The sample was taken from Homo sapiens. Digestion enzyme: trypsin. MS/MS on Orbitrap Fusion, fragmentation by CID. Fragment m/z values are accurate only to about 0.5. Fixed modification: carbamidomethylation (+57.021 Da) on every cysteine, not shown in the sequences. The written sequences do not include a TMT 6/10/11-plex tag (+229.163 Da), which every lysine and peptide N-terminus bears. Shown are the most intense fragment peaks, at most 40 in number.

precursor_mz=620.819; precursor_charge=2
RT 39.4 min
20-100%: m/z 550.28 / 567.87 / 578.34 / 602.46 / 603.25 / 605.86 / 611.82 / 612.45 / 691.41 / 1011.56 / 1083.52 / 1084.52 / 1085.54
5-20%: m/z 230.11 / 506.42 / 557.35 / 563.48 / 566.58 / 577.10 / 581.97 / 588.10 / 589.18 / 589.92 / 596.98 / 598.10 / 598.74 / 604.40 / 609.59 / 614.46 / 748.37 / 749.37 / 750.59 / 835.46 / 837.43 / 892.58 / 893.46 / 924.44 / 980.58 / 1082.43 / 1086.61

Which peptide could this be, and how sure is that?
SSSSLGSGSSR (99%)

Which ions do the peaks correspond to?
y6+ = 550.28, b4+ = 578.34, precursor-H2O++ = 611.82, b5+ = 691.41, b6+ = 748.37, b6+ isotope = 749.37, b7+ = 835.46, y9+ = 837.43, b8+ = 892.58, y10+ = 924.44